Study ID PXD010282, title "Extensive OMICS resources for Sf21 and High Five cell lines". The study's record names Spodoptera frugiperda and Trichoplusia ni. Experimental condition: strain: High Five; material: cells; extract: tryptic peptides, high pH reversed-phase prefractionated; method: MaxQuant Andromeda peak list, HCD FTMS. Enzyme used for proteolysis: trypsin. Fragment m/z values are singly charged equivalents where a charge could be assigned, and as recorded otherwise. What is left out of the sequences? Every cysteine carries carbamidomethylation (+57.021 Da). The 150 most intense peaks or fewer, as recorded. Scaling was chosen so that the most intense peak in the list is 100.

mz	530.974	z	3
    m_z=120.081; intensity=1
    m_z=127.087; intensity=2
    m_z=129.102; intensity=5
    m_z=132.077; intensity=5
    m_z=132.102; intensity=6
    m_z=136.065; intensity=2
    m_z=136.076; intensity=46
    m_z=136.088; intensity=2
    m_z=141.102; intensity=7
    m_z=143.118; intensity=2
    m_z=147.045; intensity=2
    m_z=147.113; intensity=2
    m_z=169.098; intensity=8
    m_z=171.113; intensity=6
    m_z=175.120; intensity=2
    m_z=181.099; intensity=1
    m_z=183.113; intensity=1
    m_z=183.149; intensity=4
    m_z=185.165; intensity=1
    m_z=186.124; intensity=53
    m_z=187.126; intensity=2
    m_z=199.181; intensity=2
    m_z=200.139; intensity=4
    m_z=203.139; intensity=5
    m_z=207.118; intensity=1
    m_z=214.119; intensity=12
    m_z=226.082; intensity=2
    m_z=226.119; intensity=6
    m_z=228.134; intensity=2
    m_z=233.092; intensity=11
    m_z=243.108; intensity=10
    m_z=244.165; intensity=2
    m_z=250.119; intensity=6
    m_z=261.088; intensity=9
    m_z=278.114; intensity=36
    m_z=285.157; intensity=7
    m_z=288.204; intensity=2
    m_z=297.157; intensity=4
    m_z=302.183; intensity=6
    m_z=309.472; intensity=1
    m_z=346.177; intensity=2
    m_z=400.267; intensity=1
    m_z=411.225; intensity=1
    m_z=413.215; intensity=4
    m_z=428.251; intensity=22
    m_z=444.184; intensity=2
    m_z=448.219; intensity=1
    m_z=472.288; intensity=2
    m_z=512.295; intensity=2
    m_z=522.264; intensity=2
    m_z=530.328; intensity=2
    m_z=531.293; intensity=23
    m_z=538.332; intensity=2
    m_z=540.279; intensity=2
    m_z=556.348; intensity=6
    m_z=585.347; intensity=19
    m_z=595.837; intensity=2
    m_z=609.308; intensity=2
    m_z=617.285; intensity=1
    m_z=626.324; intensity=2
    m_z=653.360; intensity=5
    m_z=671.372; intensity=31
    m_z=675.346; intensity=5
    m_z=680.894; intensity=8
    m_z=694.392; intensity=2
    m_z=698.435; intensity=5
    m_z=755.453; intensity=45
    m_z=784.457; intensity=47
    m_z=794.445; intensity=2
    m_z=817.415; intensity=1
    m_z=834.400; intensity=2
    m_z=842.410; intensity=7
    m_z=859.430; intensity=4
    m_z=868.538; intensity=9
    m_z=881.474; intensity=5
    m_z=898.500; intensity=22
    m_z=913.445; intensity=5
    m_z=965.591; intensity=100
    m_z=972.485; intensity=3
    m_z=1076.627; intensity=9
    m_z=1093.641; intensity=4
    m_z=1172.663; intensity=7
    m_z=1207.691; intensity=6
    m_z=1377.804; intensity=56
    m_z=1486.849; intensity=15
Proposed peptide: NVGLNQPIGIGQRPK
How sure: 0.99
Modified residues: none
Chemical formula: C69H119N23O20
Calculated mass: 1589.9002 Da
Matched intensity: 48%
Bond coverage: 11 of 14
Source protein: RNA helicase (LOC113493794, A0A7E5VHD5)
Organism: Trichoplusia ni
Precursor neutral mass: 1589.900 Da
Fragment annotation:
y1: 147.11
y2: 244.17
y3: 400.27
y5: 585.35
y6: 698.44
y7: 755.45
y8: 868.54
y9: 965.59
y10: 1093.64
y11: 1207.69
y13: 1377.80
b2: 214.12
b6: 626.32
y1-H2O: 129.10
y10-NH3: 1076.63
y11-NH3++: 595.84
y13-NH3++: 680.89
a2: 186.12
internal-GL-CO: 143.12
internal-GL: 171.11
internal-LN-CO: 200.14
internal-QP: 226.12
internal-LN: 228.13
internal-NQ: 243.11
internal-GLN: 285.16
internal-GLNQ: 413.22
a2 13C: 187.13